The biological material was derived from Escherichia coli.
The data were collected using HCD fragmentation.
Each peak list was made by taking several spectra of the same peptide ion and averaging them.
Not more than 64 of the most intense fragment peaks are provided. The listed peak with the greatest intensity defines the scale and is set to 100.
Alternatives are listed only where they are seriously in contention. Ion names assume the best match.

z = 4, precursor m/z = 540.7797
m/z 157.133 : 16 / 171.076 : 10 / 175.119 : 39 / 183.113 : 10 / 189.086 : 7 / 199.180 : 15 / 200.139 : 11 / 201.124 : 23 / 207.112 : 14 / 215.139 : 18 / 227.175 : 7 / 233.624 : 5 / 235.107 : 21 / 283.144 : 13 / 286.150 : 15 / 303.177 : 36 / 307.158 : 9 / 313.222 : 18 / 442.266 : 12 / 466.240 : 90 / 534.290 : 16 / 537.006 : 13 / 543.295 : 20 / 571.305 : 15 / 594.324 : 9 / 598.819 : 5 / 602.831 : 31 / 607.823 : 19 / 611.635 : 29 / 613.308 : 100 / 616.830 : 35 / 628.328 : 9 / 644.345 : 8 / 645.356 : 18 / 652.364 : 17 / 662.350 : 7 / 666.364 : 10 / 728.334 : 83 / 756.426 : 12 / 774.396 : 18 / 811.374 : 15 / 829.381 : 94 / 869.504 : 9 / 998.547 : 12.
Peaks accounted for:
175.119: y1
303.177: y2
466.240: y3
233.624: y3(2+)
613.308: y4
307.158: y4(2+)
728.334: y5
829.381: y6
200.139: b2
313.222: b3
442.266: b4
571.305: b5
628.328: b6
756.426: b7
869.504: b8
998.547: b9
543.295: b10(2+)
616.830: b11(2+)
666.364: b12(2+)
774.396: b14(2+)
811.374: y6-18
183.113: b2-17
534.290: b10-18(2+)
607.823: b11-18(2+)
201.124: VT internal
207.112: SF-28 internal
235.107: SF internal
Suggested sequence: KAIEEGKLESFVTDFYQR
Reliability: confident
Modifications: none | Formula: C98H150N24O31 | Matched intensity: 76% | Bonds covered: 16 of 17 | Protein: Queuine tRNA-ribosyltransferase (tgt, P0A847) | Location: 347-364 | Residues whose order the peaks leave open: K1-A2